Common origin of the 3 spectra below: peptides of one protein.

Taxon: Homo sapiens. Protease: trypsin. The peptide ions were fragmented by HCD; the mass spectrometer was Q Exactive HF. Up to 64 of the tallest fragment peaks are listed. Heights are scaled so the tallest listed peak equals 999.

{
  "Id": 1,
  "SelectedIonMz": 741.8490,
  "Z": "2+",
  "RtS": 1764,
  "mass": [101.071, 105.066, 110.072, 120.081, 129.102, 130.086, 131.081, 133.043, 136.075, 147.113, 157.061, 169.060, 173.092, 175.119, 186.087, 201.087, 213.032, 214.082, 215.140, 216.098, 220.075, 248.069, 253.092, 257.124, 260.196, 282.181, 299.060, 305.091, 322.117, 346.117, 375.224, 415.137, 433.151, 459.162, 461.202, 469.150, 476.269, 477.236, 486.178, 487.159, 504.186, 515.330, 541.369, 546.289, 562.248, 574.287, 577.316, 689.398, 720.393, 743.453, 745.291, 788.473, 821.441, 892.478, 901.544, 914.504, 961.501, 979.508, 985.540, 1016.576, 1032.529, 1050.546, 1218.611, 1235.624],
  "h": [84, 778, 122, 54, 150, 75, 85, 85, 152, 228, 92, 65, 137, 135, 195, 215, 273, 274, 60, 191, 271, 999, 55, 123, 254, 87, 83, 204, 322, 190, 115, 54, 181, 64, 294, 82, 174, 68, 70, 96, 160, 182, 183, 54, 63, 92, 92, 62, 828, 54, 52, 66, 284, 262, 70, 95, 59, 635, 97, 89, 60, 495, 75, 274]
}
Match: SC[Carbamidomethyl]GQASATPFTDIK
Posterior probability: 0.99
Alternatives: n/a
Matched peaks: 248.069 b2 | 720.393 y6 | 979.508 y9 | 1050.546 y10 | 461.202 int. PFTD | 821.441 y7 | 1235.624 y12 | 220.075 a2 | 892.478 y8 | 260.196 y2 | 147.113 y1 | 305.091 b3 | 186.087 int. GQ | 346.117 int. C[Carbamidomethyl]GQ | 433.151 b4 | 476.269 y4 | 504.186 b5 | 129.102 y1-H2O | 173.092 int. AT | 257.124 int. GQA | 375.224 y3 | 487.159 b5-NH3 | 574.287 int. PFTDI | 133.043 imm. C(cam) | 101.071 imm. Q | 130.086 y1-NH3 | 486.178 b5-H2O | 477.236 int. FTDI | 1032.529 y10-H2O | 961.501 y9-H2O | 415.137 b4-H2O | 120.081 imm. F | 745.291 b8-H2O

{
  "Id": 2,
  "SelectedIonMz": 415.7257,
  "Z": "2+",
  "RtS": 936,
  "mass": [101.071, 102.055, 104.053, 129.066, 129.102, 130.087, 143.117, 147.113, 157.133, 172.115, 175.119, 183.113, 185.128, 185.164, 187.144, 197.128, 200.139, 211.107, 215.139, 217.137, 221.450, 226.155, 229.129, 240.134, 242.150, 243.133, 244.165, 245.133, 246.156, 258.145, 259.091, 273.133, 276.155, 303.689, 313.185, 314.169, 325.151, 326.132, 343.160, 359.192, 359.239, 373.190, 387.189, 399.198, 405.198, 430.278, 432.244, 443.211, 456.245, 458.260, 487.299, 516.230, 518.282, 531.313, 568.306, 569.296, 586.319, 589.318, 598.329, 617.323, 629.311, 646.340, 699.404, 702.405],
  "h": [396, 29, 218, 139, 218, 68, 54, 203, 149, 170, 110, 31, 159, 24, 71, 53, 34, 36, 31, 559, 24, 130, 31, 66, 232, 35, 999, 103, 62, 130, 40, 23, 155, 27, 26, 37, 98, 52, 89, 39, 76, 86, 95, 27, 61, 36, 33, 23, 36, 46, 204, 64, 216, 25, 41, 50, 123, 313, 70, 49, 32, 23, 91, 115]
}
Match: MLQVDPK
Posterior probability: 0.99
Alternatives: n/a
Matched peaks: 244.165 y2 | 217.137 a2 | 101.071 imm. Q | 129.102 y1-H2O | 104.053 imm. M | 147.113 y1 | 226.155 y2-H2O | 586.319 y5 | 245.133 b2 | 699.404 y6 | 343.160 int. QVD | 373.190 b3 | 130.087 y1-NH3 | 569.296 y5-NH3 | 458.260 y4 | 568.306 y5-H2O | 359.192 y3 | 456.245 int. LQVD

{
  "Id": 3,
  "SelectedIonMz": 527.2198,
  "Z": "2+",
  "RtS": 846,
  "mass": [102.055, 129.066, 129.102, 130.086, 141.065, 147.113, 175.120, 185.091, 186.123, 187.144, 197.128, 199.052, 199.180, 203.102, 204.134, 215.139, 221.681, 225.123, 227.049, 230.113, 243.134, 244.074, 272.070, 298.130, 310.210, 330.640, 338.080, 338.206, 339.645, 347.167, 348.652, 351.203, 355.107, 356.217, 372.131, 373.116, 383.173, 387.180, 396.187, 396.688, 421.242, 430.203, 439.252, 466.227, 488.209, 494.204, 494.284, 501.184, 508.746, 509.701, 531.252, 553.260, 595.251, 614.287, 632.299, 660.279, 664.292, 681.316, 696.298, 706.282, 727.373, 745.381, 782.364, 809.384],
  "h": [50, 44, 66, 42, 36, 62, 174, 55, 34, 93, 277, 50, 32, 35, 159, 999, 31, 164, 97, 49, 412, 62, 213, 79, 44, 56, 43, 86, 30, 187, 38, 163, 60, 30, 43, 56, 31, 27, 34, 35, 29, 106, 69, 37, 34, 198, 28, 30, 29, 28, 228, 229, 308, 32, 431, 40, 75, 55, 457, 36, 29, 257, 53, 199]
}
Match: C[Carbamidomethyl]Q[Ammonia-loss]TQSDFGK
Posterior probability: 0.90
Alternatives: n/a
Matched peaks: 553.260 y5 | 272.070 b2 | 351.203 y3 | 204.134 y2 | 664.292 y6-NH3 | 129.102 y1-H2O | 147.113 y1 | 244.074 a2 | 355.107 b3-H2O | 373.116 b3 | 681.316 y6 | 782.364 y7 | 130.086 y1-NH3 | 466.227 y4 | 186.123 y2-H2O | 383.173 y7-NH3++

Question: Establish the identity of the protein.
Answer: Maternal embryonic leucine zipper kinase (MELK, Q14680).

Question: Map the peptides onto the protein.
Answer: MLQVDPK (243-249), SCGQASATPFTDIK (338-351), CQTQSDFGK (598-606).

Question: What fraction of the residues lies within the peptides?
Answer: In residues: 30 of 651, or 5%.